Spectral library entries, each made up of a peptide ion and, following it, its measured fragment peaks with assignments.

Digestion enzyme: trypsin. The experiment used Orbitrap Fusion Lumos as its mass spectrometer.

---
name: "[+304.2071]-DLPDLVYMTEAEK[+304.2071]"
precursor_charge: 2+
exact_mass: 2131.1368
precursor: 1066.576
peak_list:
  124.263: 38
  141.396: 40
  153.919: 41
  193.415: 45
  224.605: 38
  226.821: 999
  350.889: 45
  395.093: 41
  420.242: 193  # b1
  451.319: 59  # y1
  503.092: 39
  533.326: 97  # b2
  580.361: 65  # y2
  641.790: 40
  651.398: 71  # y3
  745.406: 135  # b4
  745.623: 61
  858.490: 78  # b5
  881.482: 69  # y5
  957.558: 122  # b6
  1175.594: 60  # y7
  1251.655: 46  # b8
  1274.659: 45  # y8
  1363.817: 41
  1387.746: 65  # y9
  1599.826: 88  # y11
  1972.028: 75
  1977.020: 58
  2088.544: 55
Assignment confidence: very high

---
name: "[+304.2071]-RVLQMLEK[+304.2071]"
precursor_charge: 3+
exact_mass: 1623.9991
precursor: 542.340
peak_list:
  199.181: 82
  226.816: 353
  226.832: 138
  227.175: 47
  230.169: 53
  233.181: 31
  243.134: 37
  290.184: 52
  291.179: 31
  298.102: 44
  300.155: 39
  305.214: 71  # tag ion
  312.100: 41
  323.224: 43
  330.110: 30
  331.114: 43
  387.269: 51
  388.287: 57
  401.215: 36
  401.267: 87  # b4++
  407.235: 31
  444.292: 33
  451.319: 265  # y1
  452.789: 154
  466.785: 65  # b5++
  477.021: 30
  509.329: 65
  523.328: 86  # b6++
  580.361: 209  # y2
  587.851: 146  # b7++
  596.856: 149
  652.391: 40
  656.439: 120  # b3-NH3
  660.898: 105
  687.908: 32
  693.446: 135  # y3
  696.393: 33
  696.922: 97
  698.425: 99
  723.927: 104
  732.439: 999
  734.441: 332
  735.446: 565
  784.504: 110  # b4-NH3
  801.525: 60  # b4
  824.487: 86  # y4
  904.569: 44  # a5
  915.541: 75  # b5-NH3
  932.566: 68  # b5
  1017.654: 68  # a6
  1045.654: 77  # b6
  1146.698: 43  # a7
  1174.691: 125  # b7
  1192.708: 53
  1231.692: 65
  1285.711: 74
  1297.741: 42
  1302.729: 342
  1304.724: 226
  1310.746: 131
  1314.773: 238
  1316.763: 117
  1330.720: 111
  1332.724: 66
Assignment confidence: high

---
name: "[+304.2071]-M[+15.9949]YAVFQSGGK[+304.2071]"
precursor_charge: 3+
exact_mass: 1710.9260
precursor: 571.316
peak_list:
  120.081: 723  # imm F
  136.076: 152  # imm Y
  219.149: 45
  226.629: 39
  226.826: 140
  230.170: 74
  233.181: 34
  254.675: 40  # y2++
  259.108: 41
  276.134: 203  # int(FQ)
  283.186: 31  # y3++
  294.163: 93
  305.215: 78  # tag ion
  308.160: 90
  343.679: 316
  363.166: 36  # int(FQS)
  372.720: 34
  381.726: 124  # y5-H2O++
  388.252: 45
  388.289: 70
  393.215: 32
  446.747: 32
  451.249: 23
  451.320: 223  # y1
  452.250: 491  # b1
  455.257: 12  # y6-H2O++
  466.743: 11
  497.304: 24
  508.342: 342  # y2
  551.313: 84  # b2-CH4SO
  564.362: 35
  565.364: 608  # y3
  587.320: 62  # a2
  594.358: 55
  615.314: 729  # b2
  622.352: 332  # b3-CH4SO
  634.383: 56  # y4-H2O
  652.395: 884  # y4
  658.355: 120  # a3
  686.351: 999  # b3
  693.429: 91
  721.421: 335  # b4-CH4SO
  745.407: 53
  757.424: 144  # a4
  762.440: 46  # y5-H2O
  763.427: 196  # y5-NH3
  780.453: 108  # y5
  784.420: 36
  785.419: 913  # b4
  824.506: 15
  840.498: 31
  841.485: 14
  868.491: 63  # b5-CH4SO
  876.514: 25
  892.483: 46
  904.495: 40  # a5
  927.518: 51  # y6
  932.486: 127  # b5
  1156.084: 14
Assignment confidence: very high

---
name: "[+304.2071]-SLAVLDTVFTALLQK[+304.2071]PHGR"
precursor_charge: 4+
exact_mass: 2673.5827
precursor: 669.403
peak_list:
  120.080: 40  # imm F
  173.128: 25
  217.081: 32  # int(DT)
  226.818: 78
  229.117: 73  # int(LD)
  231.112: 27
  232.139: 27  # y2
  270.144: 22
  288.687: 23
  298.138: 35
  302.148: 39
  305.213: 33  # tag ion
  312.154: 127
  328.185: 48  # int(VLD)
  330.161: 31
  338.221: 93
  388.287: 37
  392.245: 65  # b1
  394.762: 129
  411.223: 22
  449.223: 22  # y4-NH3
  449.779: 58  # y5++
  452.276: 34
  466.250: 259  # y4
  493.794: 75
  502.799: 93
  505.330: 158  # b2
  513.808: 107  # y6++
  529.330: 42
  543.328: 79
  570.350: 153  # y7++
  576.366: 824  # b3
  626.892: 166  # y8++
  647.440: 46  # a4
  662.410: 223  # y9++
  674.435: 39
  675.434: 999  # b4
  712.933: 393  # y10++
  777.959: 52  # y11-NH3++
  786.467: 663  # y11++
  788.518: 142  # b5
  836.001: 113  # y12++
  886.526: 71  # y13++
  898.552: 55  # y5
  903.544: 169  # b6
  935.032: 38  # y14-H2O++
  944.038: 84  # y14++
  960.568: 27
  986.580: 158  # b7-H2O
  1001.080: 39
  1004.592: 78  # b7
  1026.609: 70  # y6
  1106.688: 28
  1139.694: 67  # y7
  1163.672: 23
  1252.777: 34  # y8
  1263.724: 40
  1264.725: 45
  1269.738: 23
  1323.811: 23  # y9
  1410.789: 64
  1411.792: 107
  1414.796: 34
  1416.813: 52
Assignment confidence: very high

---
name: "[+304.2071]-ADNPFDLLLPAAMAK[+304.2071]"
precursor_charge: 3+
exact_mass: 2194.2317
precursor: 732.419
peak_list:
  141.102: 56  # int(PA-CO)
  169.097: 116  # int(PA)
  217.134: 15
  226.816: 161
  226.832: 64
  230.171: 37
  240.135: 180  # int(PAA)
  295.176: 19
  305.215: 42  # tag ion
  329.180: 40
  337.694: 33
  343.180: 51
  351.692: 260
  360.156: 502  # int(PFD)
  371.174: 43  # int(PAAM)
  376.252: 48  # b1
  411.228: 101
  425.226: 145
  446.767: 136  # y6++
  451.321: 337  # y1
  474.226: 456
  482.739: 555
  491.279: 123  # b2
  503.308: 19  # y7++
  522.358: 377  # y2
  539.281: 101
  560.300: 23
  577.326: 19  # a3
  587.310: 23  # b3-H2O
  596.323: 19
  604.319: 32
  604.371: 12
  605.322: 999  # b3
  627.400: 13
  641.402: 29
  653.399: 271  # y3
  663.362: 11
  717.941: 10
  724.436: 214  # y4
  795.473: 102  # y5
  821.450: 17  # a5
  849.445: 41  # b5
  866.468: 11
  874.512: 18
  891.526: 19
  892.526: 701  # y6
  947.445: 15  # b6-NH3
  963.472: 18
  964.471: 676  # b6
  1005.607: 49  # y7
  1049.556: 17  # a7
  1077.556: 253  # b7
  1162.642: 23  # a8
  1190.641: 144  # b8
  1303.714: 47  # b9
Assignment confidence: very high

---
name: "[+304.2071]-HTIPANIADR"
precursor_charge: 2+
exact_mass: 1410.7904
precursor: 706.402
peak_list:
  175.119: 204  # y1
  226.562: 21
  226.822: 347
  230.169: 51
  233.179: 29
  243.376: 23
  273.118: 30  # y2-NH3
  283.139: 94  # int(PAN)
  305.214: 76  # tag ion
  344.157: 28  # y3-NH3
  361.182: 56  # y3
  362.178: 23
  368.227: 38
  396.222: 76  # int(IPAN)
  414.278: 139  # a1
  424.083: 21
  438.494: 22
  442.273: 197  # b1
  467.261: 47  # int(PANIA)
  469.770: 40  # b6++
  474.264: 22  # y4
  495.268: 28
  499.295: 49
  515.325: 24  # a2
  525.311: 50  # b2-H2O
  543.321: 237  # b2
  582.284: 70  # int(PANIAD)
  588.307: 32  # y5
  610.399: 26
  612.379: 37
  628.407: 60  # a3
  638.392: 116  # b3-H2O
  656.404: 287  # b3
  659.343: 37  # y6
  671.904: 23
  696.364: 46
  697.398: 141  # precursor-H2O++
  697.889: 42  # precursor-NH3++
  739.373: 101  # y7-NH3
  745.320: 37
  756.397: 458  # y7
  869.484: 120  # y8
  938.534: 51  # b6
  952.523: 25  # y9-H2O
  970.529: 334  # y9
  1076.547: 65
  1080.549: 41
  1082.564: 42
  1107.596: 114
  1155.997: 25
  1179.618: 95
  1182.637: 54
  1233.632: 146
  1236.648: 72
  1237.663: 78
  1250.659: 999
  1254.665: 601
  1256.677: 352
Assignment confidence: very high